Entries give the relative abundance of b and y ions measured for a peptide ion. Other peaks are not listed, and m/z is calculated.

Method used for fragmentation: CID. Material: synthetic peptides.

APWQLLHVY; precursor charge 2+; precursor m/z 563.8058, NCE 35
169.097  3 = b2, 182.081  8 = y1, 266.150  1 = y4²⁺, 281.150  20 = y2,
322.692  1 = y5²⁺, 355.176  8 = b3, 386.721  1 = y6²⁺, 418.208  46 = y3,
423.735  91 = b7²⁺, 473.269  75 = b8²⁺, 479.761  57 = y7²⁺, 483.235  12 = b4,
528.287  100 = y8²⁺, 531.293  30 = y4, 596.319  16 = b5, 644.377  34 = y5,
709.403  32 = b6, 772.435  19 = y6, 846.462  55 = b7, 945.531  8 = b8,
958.515  33 = y7, 1055.567  1 = y8

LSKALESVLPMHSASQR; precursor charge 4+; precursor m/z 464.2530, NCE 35
152.092  1 = y2²⁺, 165.113  1 = b3²⁺, 175.119  1 = y1, 195.608  1 = y3²⁺,
201.123  2 = b2, 229.117  3 = y6³⁺, 231.127  1 = y4²⁺, 257.173  1 = b5²⁺,
303.178  1 = y2, 305.148  8 = y8³⁺, 321.695  6 = b6²⁺, 329.218  3 = b3,
342.843  11 = y9³⁺, 343.172  11 = y6²⁺, 365.211  4 = b7²⁺, 375.866  3 = y10³⁺,
390.210  8 = y3, 404.877  8 = y11³⁺, 414.745  11 = b8²⁺, 436.244  5 = b12³⁺,
457.219  100 = y8²⁺, 461.247  1 = y4, 471.287  2 = b9²⁺, 485.586  1 = y13³⁺,
509.265  1 = y14³⁺, 513.761  45 = y9²⁺, 548.279  3 = y5, 560.631  2 = b16³⁺,
563.295  6 = y10²⁺, 580.974  24 = y16³⁺, 585.334  4 = b11²⁺, 606.811  24 = y11²⁺,
642.382  7 = b6, 671.333  10 = y12²⁺, 685.338  2 = y6, 697.379  1 = b13²⁺,
727.875  1 = y13²⁺, 729.414  4 = b7, 763.393  2 = y14²⁺, 816.378  1 = y7,
827.441  1 = y15²⁺, 828.483  10 = b8, 840.443  1 = b16²⁺, 870.957  1 = y16²⁺,
913.431  1 = y8, 941.567  1 = b9, 1038.619  1 = b10

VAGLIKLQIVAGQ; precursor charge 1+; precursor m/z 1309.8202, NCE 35
454.302  32 = b5, 582.397  76 = b6, 615.346  1 = y6, 695.481  78 = b7,
728.430  6 = y7, 823.540  50 = b8, 856.525  30 = y8, 936.624  100 = b9,
969.609  12 = y9, 1035.693  69 = b10, 1082.693  3 = y10, 1106.730  79 = b11,
1139.715  5 = y11, 1163.751  23 = b12, 1210.752  1 = y12

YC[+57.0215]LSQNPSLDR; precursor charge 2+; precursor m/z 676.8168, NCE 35
290.146  13 = y2, 294.161  1 = y5²⁺, 324.101  45 = b2, 351.182  2 = y6²⁺,
403.230  6 = y3, 415.212  2 = y7²⁺, 437.185  21 = b3, 490.262  10 = y4,
515.270  5 = y9²⁺, 524.217  8 = b4, 587.315  99 = y5, 595.285  14 = y10²⁺,
652.276  21 = b5, 701.358  57 = y6, 766.319  31 = b6, 829.416  24 = y7,
863.372  4 = b7, 916.448  87 = y8, 950.404  4 = b8, 1029.532  100 = y9,
1063.488  10 = b9, 1178.515  9 = b10, 1189.563  1 = y10

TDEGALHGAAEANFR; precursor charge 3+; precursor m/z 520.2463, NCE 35
175.119  1 = y1, 217.082  11 = b2, 254.137  1 = y4²⁺, 318.659  1 = y5²⁺,
322.187  1 = y2, 346.124  3 = b3, 354.177  2 = y6²⁺, 362.667  1 = b7²⁺,
391.177  1 = b8²⁺, 403.146  1 = b4, 418.206  1 = y8²⁺, 426.696  3 = b9²⁺,
436.230  3 = y3, 462.215  3 = b10²⁺, 474.183  1 = b5, 486.736  3 = y9²⁺,
507.267  7 = y4, 526.736  1 = b11²⁺, 543.278  8 = y10²⁺, 562.254  2 = b12²⁺,
578.797  3 = y11²⁺, 587.267  1 = b6, 607.307  40 = y12²⁺, 619.276  1 = b13²⁺,
636.310  5 = y5, 671.829  100 = y13²⁺, 692.810  1 = b14²⁺, 707.347  5 = y6,
724.326  1 = b7, 729.342  9 = y14²⁺, 778.384  1 = y7, 781.348  1 = b8,
835.406  3 = y8, 852.385  1 = b9, 923.422  1 = b10, 972.465  1 = y9,
1052.464  1 = b11, 1085.549  1 = y10, 1123.501  1 = b12, 1156.586  1 = y11

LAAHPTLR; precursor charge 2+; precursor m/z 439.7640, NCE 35
175.119  2 = y1, 185.128  6 = b2, 197.116  1 = b4²⁺, 243.655  1 = y4²⁺,
256.166  2 = b3, 288.203  1 = y2, 296.166  1 = b6²⁺, 312.185  32 = y5²⁺,
347.703  37 = y6²⁺, 352.708  1 = b7²⁺, 383.222  24 = y7²⁺, 389.251  2 = y3,
393.224  30 = b4, 486.303  100 = y4, 490.277  1 = b5, 591.325  1 = b6,
623.362  14 = y5, 694.399  15 = y6, 704.409  2 = b7, 765.437  2 = y7

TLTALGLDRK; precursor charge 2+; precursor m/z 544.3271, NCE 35
215.139  15 = b2, 294.677  1 = y5²⁺, 303.214  47 = y2, 316.187  15 = b3,
351.219  12 = y6²⁺, 386.737  11 = y7²⁺, 387.224  13 = b4, 418.241  10 = y3,
437.261  100 = y8²⁺, 471.274  3 = b9²⁺, 493.803  12 = y9²⁺, 500.308  12 = b5,
531.325  13 = y4, 557.329  2 = b6, 588.346  93 = y5, 670.413  5 = b7,
701.430  43 = y6, 772.468  40 = y7, 785.440  24 = b8, 873.515  57 = y8,
941.541  11 = b9

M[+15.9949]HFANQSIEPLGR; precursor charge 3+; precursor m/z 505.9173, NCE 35
173.116  1 = y3²⁺, 175.119  1 = y1, 216.589  1 = b3²⁺, 221.642  10 = y4²⁺,
232.140  8 = y2, 252.107  1 = b4²⁺, 285.102  1 = b2, 286.164  5 = y5²⁺,
309.129  2 = b5²⁺, 342.706  8 = y6²⁺, 345.224  3 = y3, 373.158  19 = b6²⁺,
386.222  6 = y7²⁺, 416.674  38 = b7²⁺, 432.170  2 = b3, 442.277  77 = y4,
450.251  9 = y8²⁺, 473.216  63 = b8²⁺, 537.737  58 = b9²⁺, 571.320  100 = y5,
586.264  2 = b10²⁺, 616.325  1 = y11²⁺, 617.250  4 = b5, 642.806  3 = b11²⁺,
671.316  1 = b12²⁺, 684.404  29 = y6, 745.309  6 = b6, 771.436  12 = y7,
832.341  10 = b7, 899.495  1 = y8, 945.425  6 = b8, 1013.537  1 = y9,
1074.467  3 = b9, 1171.520  1 = b10

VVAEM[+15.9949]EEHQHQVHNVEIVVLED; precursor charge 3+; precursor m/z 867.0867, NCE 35
263.087  1 = y2, 376.171  4 = y3, 471.205  1 = b8²⁺, 475.240  3 = y4,
535.235  1 = b9²⁺, 546.259  1 = b5, 574.308  1 = y5, 583.806  1 = y10²⁺,
603.764  1 = b10²⁺, 633.340  1 = y11²⁺, 687.392  1 = y6, 697.370  1 = y12²⁺,
717.328  1 = b12²⁺, 785.857  3 = b13²⁺, 804.344  3 = b7, 816.435  1 = y7,
829.928  3 = y14²⁺, 842.878  2 = b14²⁺, 892.413  5 = b15²⁺, 915.503  1 = y8,
941.403  1 = b8, 956.934  6 = b16²⁺, 1013.476  26 = b17²⁺, 1027.500  1 = y17²⁺,
1029.546  1 = y9, 1063.010  71 = b18²⁺, 1101.018  1 = y18²⁺, 1112.544  100 = b19²⁺,
1165.540  1 = y19²⁺, 1166.605  1 = y10, 1169.086  46 = b20²⁺, 1206.521  1 = b10,
1265.674  1 = y11, 1393.732  1 = y12, 1433.648  1 = b12, 1530.791  1 = y13